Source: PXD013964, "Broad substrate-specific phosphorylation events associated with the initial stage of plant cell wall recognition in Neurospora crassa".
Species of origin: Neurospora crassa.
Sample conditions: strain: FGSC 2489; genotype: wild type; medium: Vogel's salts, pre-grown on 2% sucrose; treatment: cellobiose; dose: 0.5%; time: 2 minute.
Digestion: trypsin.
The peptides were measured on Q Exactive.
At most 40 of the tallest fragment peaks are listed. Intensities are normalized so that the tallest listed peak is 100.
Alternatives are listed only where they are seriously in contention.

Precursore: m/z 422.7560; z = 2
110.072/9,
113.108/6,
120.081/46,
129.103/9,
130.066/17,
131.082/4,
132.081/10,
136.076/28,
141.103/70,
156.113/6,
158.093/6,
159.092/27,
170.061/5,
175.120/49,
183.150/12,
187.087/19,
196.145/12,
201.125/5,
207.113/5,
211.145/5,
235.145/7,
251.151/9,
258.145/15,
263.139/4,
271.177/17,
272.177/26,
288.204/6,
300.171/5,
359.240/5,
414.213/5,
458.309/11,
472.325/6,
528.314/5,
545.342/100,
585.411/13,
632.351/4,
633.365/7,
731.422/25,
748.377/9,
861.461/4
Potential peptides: {"LWSGILR": 0.99}
Mods: none
Precursor error: +0.9 ppm
Bond coverage: 5 of 6
Source protein: ATPase synthesis protein 25, mitochondrial (atp25, Q7SAC2)
Measured neutral mass: 843.497 Da
Residues whose order the peaks leave open: G4-I5
Fragment annotation: 158.093 (y1-17), 159.092 (W immonium), 175.120 (y1), 258.145 (internal-SGI), 271.177 (y2-17), 272.177 (a2), 288.204 (y2), 300.171 (b2), 458.309 (y4), 528.314 (y5-17), 545.342 (y5), 731.422 (y6)